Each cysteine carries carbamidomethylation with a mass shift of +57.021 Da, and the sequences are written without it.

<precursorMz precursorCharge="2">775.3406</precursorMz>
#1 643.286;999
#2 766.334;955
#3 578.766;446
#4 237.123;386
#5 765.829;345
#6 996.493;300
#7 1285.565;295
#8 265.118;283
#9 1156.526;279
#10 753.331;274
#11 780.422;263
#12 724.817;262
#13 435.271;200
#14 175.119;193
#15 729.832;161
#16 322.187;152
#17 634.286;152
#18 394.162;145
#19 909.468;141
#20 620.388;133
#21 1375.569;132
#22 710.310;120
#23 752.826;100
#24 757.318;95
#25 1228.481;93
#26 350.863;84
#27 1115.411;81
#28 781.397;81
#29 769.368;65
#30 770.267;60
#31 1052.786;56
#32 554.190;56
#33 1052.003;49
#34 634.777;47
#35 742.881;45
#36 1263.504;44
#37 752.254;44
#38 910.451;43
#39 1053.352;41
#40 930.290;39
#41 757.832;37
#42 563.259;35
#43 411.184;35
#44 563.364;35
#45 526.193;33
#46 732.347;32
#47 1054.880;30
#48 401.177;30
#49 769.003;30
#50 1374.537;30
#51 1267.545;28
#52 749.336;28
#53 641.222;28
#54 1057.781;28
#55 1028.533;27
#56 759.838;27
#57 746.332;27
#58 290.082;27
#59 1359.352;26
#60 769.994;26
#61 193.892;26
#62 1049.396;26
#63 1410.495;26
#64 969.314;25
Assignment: TYECSECGKLFR (prob. 0.99)
Monoisotopic mass: 1548.6701 Da | Precursor error: -2.2 ppm | Intensity explained: 74% | Residues whose order the peaks leave open: none
Explained peaks: y1 (175.119), a2 (237.123), b2 (265.118), internal EC (290.082), y2 (322.187), b3 (394.162), y3 (435.271), a4 (526.193), b4 (554.190), y4 (563.364), y9++ (578.766), y5 (620.388), y10-H2O++ (634.286), y10-NH3++ (634.777), b5 (641.222), y10++ (643.286), y11++ (724.817), b6-H2O (752.254), precursor-H2O++ (766.334), b6 (770.267), y6 (780.422), y7 (909.468), b7 (930.290), b8-H2O (969.314), y8 (996.493), b9 (1115.411), y9 (1156.526), y10-H2O (1267.545), y10 (1285.565), b11 (1375.569)

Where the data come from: Experimental condition: run type: standard. Fragment ions were generated by HCD. The sample consists of synthetic peptides.